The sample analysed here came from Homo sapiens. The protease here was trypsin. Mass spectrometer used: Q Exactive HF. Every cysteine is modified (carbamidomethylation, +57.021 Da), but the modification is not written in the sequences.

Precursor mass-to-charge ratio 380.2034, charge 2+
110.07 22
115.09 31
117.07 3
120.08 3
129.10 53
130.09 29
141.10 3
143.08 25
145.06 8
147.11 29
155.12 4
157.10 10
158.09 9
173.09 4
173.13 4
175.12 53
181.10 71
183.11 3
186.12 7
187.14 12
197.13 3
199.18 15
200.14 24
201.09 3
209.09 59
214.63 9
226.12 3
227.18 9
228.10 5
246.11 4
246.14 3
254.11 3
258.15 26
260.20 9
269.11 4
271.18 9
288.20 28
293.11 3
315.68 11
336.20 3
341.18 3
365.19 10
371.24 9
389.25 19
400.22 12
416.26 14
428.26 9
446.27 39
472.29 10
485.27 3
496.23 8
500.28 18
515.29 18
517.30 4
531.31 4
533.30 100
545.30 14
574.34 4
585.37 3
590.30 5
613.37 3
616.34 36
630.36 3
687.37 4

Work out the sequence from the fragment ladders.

The neutral mass is 758.392 Da for the 2+ precursor at m/z 380.2034.

Stepping through the y ions from the C-terminus, beginning from water plus a proton (19.018):
y1 175.12: +156.10 = R
y2 288.20: +113.08 = L/I
y3 389.25: +101.05 = T
y4 446.27: +57.02 = G
y5 533.30: +87.03 = S
y6 630.36: +97.06 = P
Subtracting the last y ion from MH+: 129.04 = E

Match = EPSGTLR, mass (calc.) = 758.392 Da. The steps do not tell L from I, so the letters chosen there are not shown by the ladders.

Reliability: 0.99
Peak assignments:
117.07 SG-28 internal
145.06 SG internal
158.09 y1-17
175.12 y1
209.09 b2-18
214.63 y4-18^2
228.10 SGT-18 internal
246.11 SGT internal
258.15 y5-18^2
271.18 y2-17
288.20 y2
315.68 y6^2
371.24 y3-18
389.25 y3
428.26 y4-18
446.27 y4
515.29 y5-18
533.30 y5
630.36 y6